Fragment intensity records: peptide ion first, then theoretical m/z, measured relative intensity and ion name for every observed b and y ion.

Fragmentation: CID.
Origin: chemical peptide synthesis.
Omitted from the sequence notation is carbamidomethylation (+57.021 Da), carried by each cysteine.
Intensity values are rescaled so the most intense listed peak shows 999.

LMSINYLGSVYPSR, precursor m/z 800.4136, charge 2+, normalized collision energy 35
245.132 20 [b_2]
262.151 10 [y_2]
332.164 30 [b_3]
359.204 609 [y_3]
445.248 20 [b_4]
522.267 999 [y_4]
559.291 30 [b_5]
621.336 150 [y_5]
678.351 50 [y_12^2+]
708.367 270 [y_6]
722.354 80 [b_6]
743.872 50 [y_13^2+]
765.389 919 [y_7]
835.438 90 [b_7]
878.473 559 [y_8]
892.460 40 [b_8]
979.492 50 [b_9]
1041.536 260 [y_9]
1078.560 180 [b_10]
1155.579 410 [y_10]
1241.623 260 [b_11]
1268.663 70 [y_11]
1338.676 20 [b_12]
1355.695 210 [y_12]
1425.708 20 [b_13]

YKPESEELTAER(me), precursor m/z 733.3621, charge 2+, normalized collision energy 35
292.166 140 [b_2]
389.214 20 [y_3]
490.262 30 [y_4]
518.261 10 [b_4]
587.783 440 [y_10^2+]
603.346 30 [y_5]
651.830 50 [y_11^2+]
861.431 20 [y_7]
948.463 80 [y_8]
976.462 20 [b_8]
1077.506 30 [y_9]
1174.559 999 [y_10]
1277.590 20 [b_11]

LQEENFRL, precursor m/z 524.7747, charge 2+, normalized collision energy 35
242.150 200 [b_2]
288.203 819 [y_2]
339.682 30 [y_5^2+]
371.193 110 [b_3]
404.203 210 [y_6^2+]
435.271 759 [y_3]
459.227 809 [b_7^2+]
468.233 290 [y_7^2+]
500.235 60 [b_4]
549.314 999 [y_4]
614.278 30 [b_5]
678.357 819 [y_5]
761.346 20 [b_6]
807.400 689 [y_6]
917.448 80 [b_7]

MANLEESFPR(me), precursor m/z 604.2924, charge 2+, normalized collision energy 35
189.135 20 [y_1]
203.085 40 [b_2]
286.187 370 [y_2]
317.128 270 [b_3]
430.212 250 [b_4]
433.256 320 [y_3]
446.232 10 [y_7^2+]
503.254 250 [y_8^2+]
520.288 350 [y_4]
538.772 70 [y_9^2+]
559.254 270 [b_5]
649.330 639 [y_5]
688.297 140 [b_6]
775.329 130 [b_7]
778.373 999 [y_6]
891.457 260 [y_7]
922.398 150 [b_8]
1005.500 230 [y_8]
1019.450 20 [b_9]
1076.537 50 [y_9]

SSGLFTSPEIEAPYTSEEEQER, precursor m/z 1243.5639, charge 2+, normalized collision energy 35
432.220 20 [y_3]
492.245 20 [b_5]
561.263 30 [y_4]
593.293 20 [b_6]
680.325 40 [b_7]
690.305 40 [y_5]
819.348 30 [y_6]
903.905 80 [y_15^2+]
906.380 160 [y_7]
947.421 50 [y_16^2+]
997.945 30 [y_17^2+]
1007.428 120 [y_8]
1019.504 70 [b_10]
1071.479 80 [y_18^2+]
1128.021 20 [y_19^2+]
1148.547 120 [b_11]
1170.491 30 [y_9]
1200.048 10 [y_21^2+]
1219.584 200 [b_12]
1267.544 999 [y_10]
1316.637 10 [b_13]
1338.581 559 [y_11]
1467.623 380 [y_12]
1479.700 30 [b_14]
1580.708 150 [y_13]
1709.750 20 [y_14]
1796.823 10 [b_17]
1806.803 529 [y_15]
1893.835 140 [y_16]
1994.883 60 [y_17]

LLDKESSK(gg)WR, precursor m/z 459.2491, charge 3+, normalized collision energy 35
175.119 20 [y_1]
227.175 80 [b_2]
302.172 10 [y_3^2+]
342.202 10 [b_3]
345.688 10 [y_4^2+]
361.198 70 [y_2]
389.204 20 [y_5^2+]
508.275 20 [b_8^2+]
517.773 70 [y_7^2+]
575.286 999 [y_8^2+]
599.340 10 [b_5]
601.314 10 [b_9^2+]
603.336 30 [y_3]
631.828 320 [y_9^2+]
777.400 10 [y_5]
906.443 10 [y_6]

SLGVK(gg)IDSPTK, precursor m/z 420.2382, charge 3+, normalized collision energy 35
173.110 210 [y_3^2+]
201.123 120 [b_2]
258.145 10 [b_3]
300.179 30 [b_5^2+]
330.682 20 [y_6^2+]
345.213 20 [y_3]
356.721 40 [b_6^2+]
357.213 50 [b_4]
414.235 50 [b_7^2+]
432.245 50 [y_4]
451.751 90 [y_7^2+]
501.285 30 [y_8^2+]
529.796 999 [y_9^2+]
547.272 110 [y_5]
586.338 10 [y_10^2+]
599.351 20 [b_5]
660.356 50 [y_6]

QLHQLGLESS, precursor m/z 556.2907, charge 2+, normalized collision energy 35
193.082 100 [y_2]
242.150 50 [b_2]
322.124 100 [y_3]
379.209 50 [b_3]
395.732 40 [b_7^2+]
435.209 30 [y_4]
460.253 380 [b_8^2+]
492.230 90 [y_5]
503.769 999 [b_9^2+]
507.267 80 [b_4]
605.314 60 [y_6]
620.352 130 [b_5]
677.373 70 [b_6]
733.373 30 [y_7]
790.457 360 [b_7]
870.432 30 [y_8]
919.500 410 [b_8]
1006.532 30 [b_9]

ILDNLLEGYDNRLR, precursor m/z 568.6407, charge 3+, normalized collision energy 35
227.175 98 [b_2]
279.677 42 [y_4^2+]
342.202 14 [b_3]
447.233 141 [y_7^2+]
456.245 28 [b_4]
511.754 56 [y_8^2+]
558.347 28 [y_4]
624.838 42 [y_10^2+]
682.413 155 [b_6]
739.373 999 [y_12^2+]
795.915 408 [y_13^2+]

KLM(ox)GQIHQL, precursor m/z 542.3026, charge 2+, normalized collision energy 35
242.186 220 [b_2]
260.160 80 [y_2]
389.222 40 [b_3]
397.219 140 [y_3]
412.726 220 [b_7^2+]
421.713 150 [y_7^2+]
446.243 30 [b_4]
476.755 999 [b_8^2+]
478.255 60 [y_8^2+]
510.303 519 [y_4]
574.302 20 [b_5]
687.386 140 [b_6]
695.383 80 [y_6]
824.445 400 [b_7]
842.419 80 [y_7]
955.503 90 [y_8]

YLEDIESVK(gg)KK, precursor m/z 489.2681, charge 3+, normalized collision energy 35
277.155 120 [b_2]
352.227 30 [y_5^2+]
406.197 20 [b_3]
416.748 30 [y_6^2+]
473.290 70 [y_7^2+]
521.224 20 [b_4]
530.803 120 [y_8^2+]
595.325 999 [y_9^2+]
596.298 539 [b_9^2+]
651.867 160 [y_10^2+]
660.346 10 [b_10^2+]

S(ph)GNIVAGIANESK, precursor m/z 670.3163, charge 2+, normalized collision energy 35
234.145 60 [y_2]
339.070 150 [b_3]
363.187 70 [y_3]
452.154 280 [b_4]
477.230 220 [y_4]
501.285 10 [y_10^2+]
548.267 649 [y_5]
551.223 509 [b_5]
558.306 10 [y_11^2+]
622.260 160 [b_6]
661.352 450 [y_6]
718.373 549 [y_7]
789.410 999 [y_8]
792.365 190 [b_8]
863.402 80 [b_9]
888.479 649 [y_9]
977.445 30 [b_10]
1001.563 120 [y_10]
1106.488 50 [b_11]
1193.520 30 [b_12]

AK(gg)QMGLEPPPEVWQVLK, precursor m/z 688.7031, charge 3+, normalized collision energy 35
315.655 10 [b_5^2+]
372.197 10 [b_6^2+]
436.718 40 [b_7^2+]
442.241 10 [b_3]
485.245 40 [b_8^2+]
487.324 10 [y_4]
499.787 30 [y_8^2+]
533.771 10 [b_9^2+]
548.313 80 [y_9^2+]
573.281 20 [b_4]
596.840 999 [y_10^2+]
630.303 10 [b_5]
646.819 50 [b_11^2+]
661.361 80 [y_11^2+]
673.403 30 [y_5]
717.903 10 [y_12^2+]
743.387 60 [b_6]
746.414 10 [y_13^2+]
772.472 20 [y_6]
811.934 20 [y_14^2+]
872.429 460 [b_7]
875.963 20 [y_15^2+]
901.514 30 [y_7]
902.956 20 [b_15^2+]
959.498 30 [b_16^2+]
969.482 20 [b_8]
998.567 20 [y_8]
1095.620 30 [y_9]
1192.672 50 [y_10]